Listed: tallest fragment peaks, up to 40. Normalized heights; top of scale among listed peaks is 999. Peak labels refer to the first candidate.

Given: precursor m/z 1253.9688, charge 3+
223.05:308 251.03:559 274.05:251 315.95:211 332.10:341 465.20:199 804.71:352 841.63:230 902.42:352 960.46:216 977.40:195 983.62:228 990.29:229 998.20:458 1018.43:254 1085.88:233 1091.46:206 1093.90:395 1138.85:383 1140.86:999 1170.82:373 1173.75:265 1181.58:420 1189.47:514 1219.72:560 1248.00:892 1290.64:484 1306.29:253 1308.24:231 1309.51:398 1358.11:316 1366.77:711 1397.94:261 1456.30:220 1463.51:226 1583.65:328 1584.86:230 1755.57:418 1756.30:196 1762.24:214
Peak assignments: 274.05 [y2 +VR], 960.46 [y8], 1309.51 [y11 +EYG], 1366.77 [y12 +G], 804.71 [y14^2+ +KL], 1358.11 [y23^2+], 1583.65 [y27^2+], 1755.57 [y30^2+ +VDE], 1170.82 [y30^3+], 251.03 [b2 +HL], 465.20 [b4 +VD], 1140.86 [b19^2+], 1290.64 [b22^2+ +LGE], 332.10 [b3-H2O], 223.05 [a2], 1248.00 [precursor-H2O^3+]
Assignment: HLVDEPQNLIKQNCDQ(+0.98)FEKLGEYGFQNALIVR
Assignment confidence: doubtful, 5%
Runners-up: HLVDEPQNLIKQN(+0.98)CDQFEKLGEYGFQNALIVR (doubtful, 5%); HLVDEPQNLIKQNCDQFEKLGEYGFQNALIVR via the M+1 peak (doubtful, 5%); HLVDEPQNLIKQ(+0.98)NCDQFEKLGEYGFQNALIVR (doubtful, 5%); anything else (leaning, 80%)
Measured neutral mass: 3758.885 Da

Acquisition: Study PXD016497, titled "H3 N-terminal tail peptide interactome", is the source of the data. The sample is from Xenopus laevis. Streptavidin beads carrying biotinylated H3.3 tail peptides incubated with interphase or mitotic egg extracts, washed, on-bead trypsin/LysC digestion, C18 StageTip desalting; RSLCnano nanoLC coupled to an Orbitrap Fusion Tribrid; Sequest HF search (Proteome Discoverer). Protein digestion was performed with trypsin. The peptide ions were fragmented by HCD. MS2 resolution: low (0.5 m/z tolerance).